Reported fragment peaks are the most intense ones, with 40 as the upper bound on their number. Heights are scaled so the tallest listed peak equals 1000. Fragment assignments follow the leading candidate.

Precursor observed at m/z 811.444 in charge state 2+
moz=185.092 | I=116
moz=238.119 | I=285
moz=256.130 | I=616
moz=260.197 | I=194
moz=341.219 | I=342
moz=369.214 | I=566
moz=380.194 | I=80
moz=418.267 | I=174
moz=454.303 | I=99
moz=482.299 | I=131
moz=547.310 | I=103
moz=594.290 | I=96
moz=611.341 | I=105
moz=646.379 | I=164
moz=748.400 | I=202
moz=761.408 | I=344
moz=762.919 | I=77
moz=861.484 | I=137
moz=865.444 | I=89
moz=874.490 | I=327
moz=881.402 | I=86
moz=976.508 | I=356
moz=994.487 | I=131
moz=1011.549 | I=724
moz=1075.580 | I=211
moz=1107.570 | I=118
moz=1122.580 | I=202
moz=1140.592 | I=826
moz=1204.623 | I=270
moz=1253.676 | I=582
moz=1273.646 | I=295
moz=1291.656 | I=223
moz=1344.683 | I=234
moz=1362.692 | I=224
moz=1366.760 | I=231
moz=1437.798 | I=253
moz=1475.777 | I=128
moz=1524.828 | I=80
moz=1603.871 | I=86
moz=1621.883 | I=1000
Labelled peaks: 260.197 -> y2 +LK; 418.267 -> y4 +SA; 547.310 -> y5 +E; 646.379 -> y6 +V; 761.408 -> y7 +D; 874.490 -> y8 +L; 1011.549 -> y9 +H; 1140.592 -> y10 +E; 1253.676 -> y11 +I; 1366.760 -> y12 +L; 1437.798 -> y13 +A; 1524.828 -> y14 +S; 762.919 -> y14^2+; 185.092 -> b2 +PS; 256.130 -> b3 +A; 369.214 -> b4 +L; 482.299 -> b5 +I; 611.341 -> b6 +E; 748.400 -> b7 +H; 861.484 -> b8 +L; 976.508 -> b9 +D; 1075.580 -> b10 +V; 1204.623 -> b11 +E; 1291.656 -> b12 +S; 1362.692 -> b13 +A; 1475.777 -> b14 +L; 1122.580 -> y10-H2O; 238.119 -> b3-H2O; 1273.646 -> b12-H2O; 1344.683 -> b13-H2O; 341.219 -> a4; 454.303 -> a5; 1621.883 -> precursor; 380.194 -> IEH internal
Best candidate: PSALIEHLDVESALK
Assignment confidence: almost certain, 99%
Modified residues: none
Calculated monoisotopic mass: 1620.8723 Da
Matched intensity: 94%
Cleavage: one end was not made by the enzyme

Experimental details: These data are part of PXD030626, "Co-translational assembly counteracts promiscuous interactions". This one is from Saccharomyces cerevisiae. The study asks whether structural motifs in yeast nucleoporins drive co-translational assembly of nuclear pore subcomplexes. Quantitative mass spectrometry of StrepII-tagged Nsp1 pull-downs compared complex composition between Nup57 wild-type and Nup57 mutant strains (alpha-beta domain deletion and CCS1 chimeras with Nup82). Strep-Tactin affinity pull-down eluates reduced (TCEP), alkylated (IAA), S-trap tryptic digestion, OASIS desalting; nano-LC C18 (50 cm) 90 min gradient, data-dependent HCD on Orbitrap Fusion Lumos. The enzyme used for digestion was trypsin. Source instrument: Orbitrap Fusion Lumos. Fragment peaks have been charge-reduced to 1+ wherever their charge could be determined.